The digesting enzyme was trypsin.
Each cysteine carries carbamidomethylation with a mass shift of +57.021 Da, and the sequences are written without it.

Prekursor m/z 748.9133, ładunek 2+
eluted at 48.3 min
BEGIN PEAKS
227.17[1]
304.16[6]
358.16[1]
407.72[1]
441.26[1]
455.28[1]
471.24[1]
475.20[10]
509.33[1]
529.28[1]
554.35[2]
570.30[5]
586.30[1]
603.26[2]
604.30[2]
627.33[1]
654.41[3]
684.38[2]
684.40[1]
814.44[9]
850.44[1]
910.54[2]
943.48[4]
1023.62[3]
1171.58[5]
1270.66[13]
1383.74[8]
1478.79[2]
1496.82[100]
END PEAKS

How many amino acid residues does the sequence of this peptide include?
The peptide has 13 residues.

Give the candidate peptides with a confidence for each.
ILVDLEPLKGDER
P(correct): 0.99
Runners-up: none

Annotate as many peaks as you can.
y2 = 304.16; y5 = 604.30; y7 = 814.44; y7^2+ = 407.72; y8 = 943.48; y10 = 1171.58; y10^2+ = 586.30; y11 = 1270.66; y12 = 1383.74; b2 = 227.17; b4 = 441.26; b5 = 554.35; y11-17^2+ = 627.33; precursor = 1496.82; DLE internal = 358.16

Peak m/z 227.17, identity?
The ion b2 accounts for m/z 227.17: the first 2 residues (IL), charge 1+.

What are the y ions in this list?
y2, y5, y7, y8, y10, y11 and y12.

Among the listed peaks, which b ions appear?
b2, b4 and b5.

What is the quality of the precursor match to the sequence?
The error is -8.4 ppm, given a calculated m/z of 748.9196.